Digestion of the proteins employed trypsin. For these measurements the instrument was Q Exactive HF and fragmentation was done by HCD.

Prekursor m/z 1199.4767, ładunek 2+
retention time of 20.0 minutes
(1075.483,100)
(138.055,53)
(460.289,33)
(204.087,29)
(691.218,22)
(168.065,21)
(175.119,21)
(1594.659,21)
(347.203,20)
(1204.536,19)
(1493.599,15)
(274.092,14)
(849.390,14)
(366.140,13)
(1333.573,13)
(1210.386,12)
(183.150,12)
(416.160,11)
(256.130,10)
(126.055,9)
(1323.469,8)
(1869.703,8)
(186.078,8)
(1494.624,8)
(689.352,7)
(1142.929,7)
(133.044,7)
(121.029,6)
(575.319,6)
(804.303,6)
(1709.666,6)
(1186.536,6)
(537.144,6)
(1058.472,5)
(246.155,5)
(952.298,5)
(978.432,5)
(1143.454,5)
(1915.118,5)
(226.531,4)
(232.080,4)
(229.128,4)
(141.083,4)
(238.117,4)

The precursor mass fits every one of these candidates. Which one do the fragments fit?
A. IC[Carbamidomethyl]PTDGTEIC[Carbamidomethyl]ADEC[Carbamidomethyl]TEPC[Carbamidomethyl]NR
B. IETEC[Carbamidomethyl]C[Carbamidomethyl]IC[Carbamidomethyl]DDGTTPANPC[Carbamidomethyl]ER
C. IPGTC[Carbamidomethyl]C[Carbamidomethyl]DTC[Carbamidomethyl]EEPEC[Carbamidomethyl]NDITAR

It is C, IPGTC[Carbamidomethyl]C[Carbamidomethyl]DTC[Carbamidomethyl]EEPEC[Carbamidomethyl]NDITAR. Counting the matched b and y ions gives 2 for A, 2 for B and 18 for C.

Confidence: high
Annotation:
y9	1075.483
y4	460.289
PGTC[Carbamidomethyl]C[Carbamidomethyl]D internal	691.218
y1	175.119
y13	1594.659
y3	347.203
y10	1204.536
y12	1493.599
y7	849.390
y11	1333.573
a2	183.150
PGTC[Carbamidomethyl] internal	416.160
PGT internal	256.130
b11	1323.469
y15	1869.703
y6	689.352
y19²⁺	1142.929
imm. C(cam)	133.044
y5	575.319
b7	804.303
y14	1709.666
TC[Carbamidomethyl]C[Carbamidomethyl]D internal	537.144
y9-NH3	1058.472
y2	246.155
y8	978.432
y2-NH3	229.128
PGT-H2O internal	238.117